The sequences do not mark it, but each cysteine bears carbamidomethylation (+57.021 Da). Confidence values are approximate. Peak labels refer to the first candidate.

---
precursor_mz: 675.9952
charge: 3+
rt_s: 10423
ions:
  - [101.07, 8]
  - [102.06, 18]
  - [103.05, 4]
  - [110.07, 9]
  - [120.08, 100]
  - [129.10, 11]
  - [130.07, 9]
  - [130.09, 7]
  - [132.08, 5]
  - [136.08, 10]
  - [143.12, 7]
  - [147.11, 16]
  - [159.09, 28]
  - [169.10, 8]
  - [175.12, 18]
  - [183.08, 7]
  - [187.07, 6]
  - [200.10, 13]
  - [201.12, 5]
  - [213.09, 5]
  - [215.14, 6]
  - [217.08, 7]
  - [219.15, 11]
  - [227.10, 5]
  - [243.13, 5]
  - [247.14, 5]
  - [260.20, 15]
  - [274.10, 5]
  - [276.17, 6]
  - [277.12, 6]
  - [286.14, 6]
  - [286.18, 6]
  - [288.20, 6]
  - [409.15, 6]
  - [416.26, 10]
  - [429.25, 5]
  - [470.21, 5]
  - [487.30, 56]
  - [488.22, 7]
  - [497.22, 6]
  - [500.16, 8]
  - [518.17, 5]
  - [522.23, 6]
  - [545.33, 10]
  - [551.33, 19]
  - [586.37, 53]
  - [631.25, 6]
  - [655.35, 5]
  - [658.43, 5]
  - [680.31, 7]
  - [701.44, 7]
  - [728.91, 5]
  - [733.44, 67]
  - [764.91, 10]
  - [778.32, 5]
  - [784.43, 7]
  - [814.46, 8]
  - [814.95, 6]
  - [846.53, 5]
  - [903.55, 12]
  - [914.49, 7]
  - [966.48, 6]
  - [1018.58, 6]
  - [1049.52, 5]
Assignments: 175.12 = y1 +R, 288.20 = y2 +I, 416.26 = y3 +Q, 487.30 = y4 +A, 586.37 = y5 +V, 733.44 = y6 +F, 846.53 = y7 +L, 903.55 = y8 +G, 1018.58 = y9 +D, 518.17 = b4, 631.25 = b5 +L, 778.32 = b6 +F, 500.16 = b4-18, 102.06 = a1, 200.10 = int. AQ, 217.08 = int. TD, 219.15 = int. FV-28, 247.14 = int. FV, 274.10 = int. TDG, 277.12 = int. FE, 286.14 = int. DGL, 101.07 = immonium Q, 120.08 = immonium F
Sequences that fit:
- ENNCLFETDGLFVAQIR (99%)
Chemical formula: C88H136N24O29S
Monoisotopic mass: 2024.9626 Da
Precursor error: +0.6 ppm
Cleavages seen: 12 of 16
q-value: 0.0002
Stretches of unproven order: E1-C4, E7-T8

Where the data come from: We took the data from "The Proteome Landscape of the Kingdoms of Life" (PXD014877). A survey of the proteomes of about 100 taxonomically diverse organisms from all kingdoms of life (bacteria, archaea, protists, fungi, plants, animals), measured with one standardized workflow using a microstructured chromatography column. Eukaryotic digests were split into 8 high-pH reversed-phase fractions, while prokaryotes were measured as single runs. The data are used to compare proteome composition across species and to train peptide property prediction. Experimental condition: organism: Gallus gallus; fraction: high-pH fraction 7. The proteins underwent trypsin digestion. Data were collected with HCD fragmentation on Q Exactive.